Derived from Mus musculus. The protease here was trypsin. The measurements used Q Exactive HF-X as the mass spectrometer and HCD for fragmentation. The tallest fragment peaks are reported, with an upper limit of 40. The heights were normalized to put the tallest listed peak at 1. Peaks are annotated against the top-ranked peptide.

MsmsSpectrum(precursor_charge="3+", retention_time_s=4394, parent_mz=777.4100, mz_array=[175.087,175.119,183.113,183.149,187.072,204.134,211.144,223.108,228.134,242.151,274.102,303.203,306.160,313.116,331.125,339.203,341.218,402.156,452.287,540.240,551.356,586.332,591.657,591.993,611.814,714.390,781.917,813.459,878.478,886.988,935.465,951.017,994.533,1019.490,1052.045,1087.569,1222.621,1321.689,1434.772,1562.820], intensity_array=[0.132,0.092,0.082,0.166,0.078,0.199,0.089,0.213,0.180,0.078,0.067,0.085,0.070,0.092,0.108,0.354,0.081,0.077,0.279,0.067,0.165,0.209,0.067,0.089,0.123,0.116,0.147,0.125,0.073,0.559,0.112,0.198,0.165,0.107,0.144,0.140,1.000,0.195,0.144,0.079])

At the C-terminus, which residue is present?
Lysine, i.e. K.

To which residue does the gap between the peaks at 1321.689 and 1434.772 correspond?
The interval measures 113.083 and matches leucine or isoleucine (L/I), residue mass 113.084.

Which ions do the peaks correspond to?
204.134	y2 +GK
303.203	y3 +V
1222.621	y10
611.814	y10^2
1321.689	y11 +V
1434.772	y12 +L
1562.820	y13 +Q
781.917	y13^2
886.988	y15^2 +PI
951.017	y17^2 +GA
994.533	y18^2 +S
1052.045	y19^2 +D
1087.569	y20^2 +A
228.134	b3 +GVA
878.478	y15-17^2
540.240	b7-18
183.149	internal-PI-28
187.072	internal-AD
211.144	internal-PI
242.151	internal-IQ
274.102	internal-ADS
331.125	internal-ADSG
339.203	internal-PIQ
341.218	internal-QLV
452.287	internal-PIQL
551.356	internal-PIQLV

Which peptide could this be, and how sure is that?
1) GVADSGAPIQLVPFNREEFVGK, secure

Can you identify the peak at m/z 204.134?
m/z 204.134, ion y2, the last 2 residues (GK), charge 1+.